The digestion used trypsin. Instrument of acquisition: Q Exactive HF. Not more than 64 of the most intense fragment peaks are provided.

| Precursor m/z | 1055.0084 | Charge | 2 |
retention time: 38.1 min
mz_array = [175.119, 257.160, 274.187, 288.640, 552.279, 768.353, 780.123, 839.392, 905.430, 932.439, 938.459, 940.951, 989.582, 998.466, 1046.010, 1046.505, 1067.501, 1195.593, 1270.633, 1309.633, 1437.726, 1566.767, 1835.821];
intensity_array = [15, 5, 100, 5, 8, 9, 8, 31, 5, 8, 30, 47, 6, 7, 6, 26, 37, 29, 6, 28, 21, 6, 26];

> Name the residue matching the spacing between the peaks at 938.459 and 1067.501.
The distance between the peaks is 129.042, which fits the residue mass of glutamate (E), 129.043.

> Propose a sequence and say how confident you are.
IDANEEKNKEVASEYDVR - 99%

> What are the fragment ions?
175.12,y1
257.16,y2-NH3
274.19,y2
552.28,y4
768.35,y6
839.39,y7
905.43,y15^2
932.44,y16-NH3^2
938.46,y8
940.95,y16^2
998.47,y17^2
1046.01,parent-H2O^2
1046.51,parent-NH3^2
1067.50,y9
1195.59,y10
1270.63,b11
1309.63,y11
1437.73,y12
1566.77,y13
1835.82,b16

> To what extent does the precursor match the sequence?
Calculation gives m/z 1055.0084, hence an error of 0.0 ppm.

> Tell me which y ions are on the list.
y1, y2, y4, y6, y7, y8, y9, y10, y11, y12, y13, y15, y16 and y17.